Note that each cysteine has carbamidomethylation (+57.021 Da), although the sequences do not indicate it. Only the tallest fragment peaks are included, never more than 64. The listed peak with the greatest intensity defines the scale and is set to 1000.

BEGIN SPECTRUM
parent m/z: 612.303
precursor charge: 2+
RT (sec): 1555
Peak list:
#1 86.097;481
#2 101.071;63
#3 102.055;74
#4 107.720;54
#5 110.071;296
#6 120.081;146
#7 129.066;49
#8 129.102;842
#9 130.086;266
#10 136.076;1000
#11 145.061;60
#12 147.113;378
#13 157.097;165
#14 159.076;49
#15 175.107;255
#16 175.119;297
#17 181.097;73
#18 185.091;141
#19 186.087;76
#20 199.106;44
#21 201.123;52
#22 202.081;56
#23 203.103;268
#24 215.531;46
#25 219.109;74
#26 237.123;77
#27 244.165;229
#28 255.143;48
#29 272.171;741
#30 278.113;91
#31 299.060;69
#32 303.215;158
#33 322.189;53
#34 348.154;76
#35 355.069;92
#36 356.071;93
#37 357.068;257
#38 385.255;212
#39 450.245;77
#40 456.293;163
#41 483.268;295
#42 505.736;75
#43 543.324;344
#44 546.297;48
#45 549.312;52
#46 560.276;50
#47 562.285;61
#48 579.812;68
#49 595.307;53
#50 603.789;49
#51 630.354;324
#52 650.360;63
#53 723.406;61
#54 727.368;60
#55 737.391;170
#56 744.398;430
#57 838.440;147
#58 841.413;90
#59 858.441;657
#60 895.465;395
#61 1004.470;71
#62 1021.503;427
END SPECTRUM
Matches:
* TTYNNSSAIPR | secure, 99%
Mods: none | Elemental formula: C51H82N16O19 | Matched intensity: 54% | Bond coverage: 9 of 10 | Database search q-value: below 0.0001 | Measured neutral mass: 1222.591 Da
Marked peaks: imm(L/I) = 86.097, imm(Y) = 136.076, internal SA = 159.076, a2+ = 175.107, y1+ = 175.119, b2-H2O+ = 185.091, internal NS = 202.081, b2+ = 203.103, y2-NH3+ = 255.143, y2+ = 272.171, internal YN = 278.113, b3-H2O+ = 348.154, y3+ = 385.255, y4+ = 456.293, y5+ = 543.324, precursor-NH3++ = 603.789, y6+ = 630.354, y7-NH3+ = 727.368, y7+ = 744.398, y8-NH3+ = 841.413, y8+ = 858.441, y9-NH3+ = 1004.470, y9+ = 1021.503

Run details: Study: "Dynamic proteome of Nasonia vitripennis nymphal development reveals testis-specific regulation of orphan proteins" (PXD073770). In terms of species, the sample is from Nasonia vitripennis. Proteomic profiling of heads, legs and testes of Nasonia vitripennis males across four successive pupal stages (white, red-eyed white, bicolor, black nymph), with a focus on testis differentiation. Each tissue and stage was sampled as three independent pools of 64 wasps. Digested with trypsin. The data come from Q Exactive HF.